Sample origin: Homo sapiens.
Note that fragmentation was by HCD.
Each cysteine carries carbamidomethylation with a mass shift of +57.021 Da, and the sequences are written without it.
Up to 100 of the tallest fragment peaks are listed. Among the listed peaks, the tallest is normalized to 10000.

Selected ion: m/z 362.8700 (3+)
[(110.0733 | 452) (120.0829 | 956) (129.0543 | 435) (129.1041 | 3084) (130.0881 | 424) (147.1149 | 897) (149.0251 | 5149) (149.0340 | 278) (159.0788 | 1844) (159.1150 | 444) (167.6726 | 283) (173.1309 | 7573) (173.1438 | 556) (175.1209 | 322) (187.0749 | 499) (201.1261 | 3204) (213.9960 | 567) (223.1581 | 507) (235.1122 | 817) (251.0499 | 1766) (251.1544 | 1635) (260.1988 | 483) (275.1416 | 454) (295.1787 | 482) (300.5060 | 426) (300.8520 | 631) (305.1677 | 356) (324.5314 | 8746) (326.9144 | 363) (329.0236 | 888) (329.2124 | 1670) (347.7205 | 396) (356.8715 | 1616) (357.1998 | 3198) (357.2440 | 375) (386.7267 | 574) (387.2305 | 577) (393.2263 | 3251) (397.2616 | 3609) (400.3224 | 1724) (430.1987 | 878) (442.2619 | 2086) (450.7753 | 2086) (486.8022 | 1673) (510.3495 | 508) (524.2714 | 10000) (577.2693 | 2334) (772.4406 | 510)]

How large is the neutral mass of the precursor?
1085.588 Da, which is the difference m/z − 1.00728 multiplied by 3.

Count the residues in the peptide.
9 residues.

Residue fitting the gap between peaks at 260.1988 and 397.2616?
gap=137.0628; residue=histidine (H); residue mass=137.0589

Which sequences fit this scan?
DAKDFLHIK (very high, 99%)

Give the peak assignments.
{"y(8)^3": 324.53, "y(3)": 397.26, "precursor-NH3^3": 357.20, "y(1)-H2O": 129.10, "b(5)": 577.27, "y(7)-NH3^2": 442.26, "y(7)^2": 450.78, "a(2)": 159.08, "y(5)^2": 329.21, "precursor-H2O^3": 356.87, "imm. F": 120.08, "y(1)": 147.11, "b(4)": 430.20, "y(7)^3": 300.85, "y(6)^2 M+1": 387.23, "y(6)^2": 386.73, "y(6)": 772.44, "y(4)": 510.35, "b(2)": 187.07, "y(2)": 260.20, "imm. H": 110.07, "y(1)-NH3": 130.09}